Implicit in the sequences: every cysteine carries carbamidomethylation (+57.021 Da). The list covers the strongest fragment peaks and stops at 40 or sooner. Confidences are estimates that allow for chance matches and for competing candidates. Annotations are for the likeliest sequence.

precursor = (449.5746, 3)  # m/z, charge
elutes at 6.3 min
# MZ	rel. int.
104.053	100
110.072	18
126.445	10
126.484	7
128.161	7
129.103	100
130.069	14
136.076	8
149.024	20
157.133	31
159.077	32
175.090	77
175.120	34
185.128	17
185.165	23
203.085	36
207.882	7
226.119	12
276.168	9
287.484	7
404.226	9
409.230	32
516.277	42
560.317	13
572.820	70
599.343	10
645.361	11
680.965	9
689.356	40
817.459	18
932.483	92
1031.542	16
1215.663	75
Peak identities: 104.053 (imm(M)), 157.133 (AL-CO internal), 175.090 (a2), 175.120 (y1), 185.128 (AL internal), 203.085 (b2), 409.230 (y6++), 516.277 (y8++), 560.317 (y4), 572.820 (y9++), 599.343 (y10-H2O++), 689.356 (y5), 817.459 (y6), 932.483 (y7), 1031.542 (y8), 1215.663 (y10)
First choice: MALVDKEEQKR
Confidence: 99%
Not ruled out: none in contention
Molecular formula: C56H99N17O19S | Monoisotopic mass: 1345.7024 Da | Error: -0.3 ppm | Observed mass: 1345.702 Da | Residues whose order the peaks leave open: E8-K10

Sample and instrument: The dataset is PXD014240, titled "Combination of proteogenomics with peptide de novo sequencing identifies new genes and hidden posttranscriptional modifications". Sample: Sordaria macrospora. Digest: trypsin.